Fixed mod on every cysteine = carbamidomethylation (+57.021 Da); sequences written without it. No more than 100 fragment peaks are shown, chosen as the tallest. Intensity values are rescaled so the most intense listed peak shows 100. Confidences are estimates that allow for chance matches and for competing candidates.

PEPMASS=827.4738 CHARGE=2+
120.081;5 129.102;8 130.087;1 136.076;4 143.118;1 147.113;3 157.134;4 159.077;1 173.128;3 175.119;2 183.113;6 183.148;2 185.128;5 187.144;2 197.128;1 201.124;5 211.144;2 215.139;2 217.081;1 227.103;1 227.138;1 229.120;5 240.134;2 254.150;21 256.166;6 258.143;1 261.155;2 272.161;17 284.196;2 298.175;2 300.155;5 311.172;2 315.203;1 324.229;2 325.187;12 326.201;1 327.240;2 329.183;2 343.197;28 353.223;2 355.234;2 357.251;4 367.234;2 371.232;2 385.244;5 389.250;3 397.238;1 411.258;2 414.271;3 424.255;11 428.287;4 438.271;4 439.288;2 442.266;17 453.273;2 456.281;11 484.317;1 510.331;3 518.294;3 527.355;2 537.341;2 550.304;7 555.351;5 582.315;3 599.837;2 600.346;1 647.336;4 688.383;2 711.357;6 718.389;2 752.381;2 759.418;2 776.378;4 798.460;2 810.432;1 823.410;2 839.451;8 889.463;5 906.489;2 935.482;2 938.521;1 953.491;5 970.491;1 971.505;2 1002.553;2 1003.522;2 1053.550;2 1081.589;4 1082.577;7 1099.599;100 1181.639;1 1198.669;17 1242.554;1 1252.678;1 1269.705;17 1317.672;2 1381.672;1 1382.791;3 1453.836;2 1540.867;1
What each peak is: 147.113 = y1 | 261.155 = y2 | 389.250 = y3 | 518.294 = y4 | 647.336 = y5 | 776.378 = y6 | 889.463 = y7 | 1002.553 = y8 | 1099.599 = y9 | 550.304 = y9^2+ | 1198.669 = y10 | 599.837 = y10^2+ | 1269.705 = y11 | 1382.791 = y12 | 1453.836 = y13 | 1540.867 = y14 | 201.124 = b2 | 272.161 = b3 | 385.244 = b4 | 456.281 = b5 | 555.351 = b6 | 129.102 = y1-H2O | 130.087 = y1-NH3 | 1081.589 = y9-H2O | 1082.577 = y9-NH3 | 1181.639 = y10-NH3 | 1252.678 = y11-NH3 | 183.113 = b2-H2O | 254.150 = b3-H2O | 367.234 = b4-H2O | 438.271 = b5-H2O | 537.341 = b6-H2O | 173.128 = a2 | 357.251 = a4 | 428.287 = a5 | 527.355 = a6 | 157.134 = int AL-CO | 159.077 = int SA | 183.148 = int PL-CO | 185.128 = int AL | 197.128 = int VP | 211.144 = int PL | 240.134 = int EK-H2O | 256.166 = int ALA | 258.143 = int EK | 284.196 = int LAV | 324.229 = int PLL | 343.197 = int SALA | 355.234 = int ALAV | 453.273 = int PLLE | 582.315 = int PLLEE | 711.357 = int PLLEEE
Match: ISALAVPLLEEEKNK
Certainty: 99%
Chemical formula: C74H128N18O24; Theoretical neutral mass: 1652.9349 Da; Precursor error: -1.1 ppm; Share of listed intensity explained: 72%; Bonds covered: 14 of 14; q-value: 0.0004; Protein: Vitellogenin domain-containing protein (apobb.1, A0A8C4GX89); Residues: 149-163; Organism: Dicentrarchus labrax; Measured neutral mass: 1652.933 Da; Stretches of unproven order: none

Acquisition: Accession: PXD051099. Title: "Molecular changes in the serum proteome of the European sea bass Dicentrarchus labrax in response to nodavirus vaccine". Sample source (organism): Dicentrarchus labrax. Experimental condition: material: blood serum. Protein digestion was performed with trypsin. These spectra were measured on Orbitrap Exploris 480.